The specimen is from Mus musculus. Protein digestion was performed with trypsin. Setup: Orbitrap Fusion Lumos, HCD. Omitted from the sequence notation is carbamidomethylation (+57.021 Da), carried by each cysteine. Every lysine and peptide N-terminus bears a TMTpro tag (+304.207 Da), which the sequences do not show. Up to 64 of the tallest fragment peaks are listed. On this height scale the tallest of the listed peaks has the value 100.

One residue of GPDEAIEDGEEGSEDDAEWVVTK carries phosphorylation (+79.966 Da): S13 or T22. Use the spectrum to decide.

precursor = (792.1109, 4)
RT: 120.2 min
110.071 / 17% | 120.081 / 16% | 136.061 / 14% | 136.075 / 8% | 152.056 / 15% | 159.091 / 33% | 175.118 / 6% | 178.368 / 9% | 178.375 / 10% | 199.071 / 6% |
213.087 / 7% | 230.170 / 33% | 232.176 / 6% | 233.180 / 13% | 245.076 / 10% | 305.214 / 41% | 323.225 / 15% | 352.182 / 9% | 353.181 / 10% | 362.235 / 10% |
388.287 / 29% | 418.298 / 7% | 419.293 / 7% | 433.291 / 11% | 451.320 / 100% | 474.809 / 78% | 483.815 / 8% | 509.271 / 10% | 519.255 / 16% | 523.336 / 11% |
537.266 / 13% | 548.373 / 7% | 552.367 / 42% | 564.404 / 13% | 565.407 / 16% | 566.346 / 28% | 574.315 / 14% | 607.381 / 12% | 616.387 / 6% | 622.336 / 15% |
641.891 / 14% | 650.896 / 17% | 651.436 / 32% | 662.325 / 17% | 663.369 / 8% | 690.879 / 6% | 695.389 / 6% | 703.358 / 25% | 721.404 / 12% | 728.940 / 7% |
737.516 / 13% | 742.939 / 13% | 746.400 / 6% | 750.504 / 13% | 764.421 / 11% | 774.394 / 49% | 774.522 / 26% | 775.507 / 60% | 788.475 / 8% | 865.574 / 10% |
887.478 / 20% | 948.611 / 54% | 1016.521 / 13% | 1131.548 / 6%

Evidence: y(2) at 552.367, y(3) at 651.436 and y(4) at 750.504. Fits S13. Does not fit T22. S13 bears the modification, and the peptide is GPDEAIEDGEEGS[Phospho]EDDAEWVVTK.

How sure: almost certain
Marked peaks: 451.320 (y(1)) | 774.394 (b(5)) | 552.367 (y(2)) | 305.214 (intact tag) | 159.091 (immonium W) | 651.436 (y(3)) | 703.358 (b(4)) | 887.478 (b(6)) | 574.315 (b(3)) | 750.504 (y(4)) | 1016.521 (b(7)) | 362.235 (b(1)) | 1131.548 (b(8)) | 746.400 (a(5))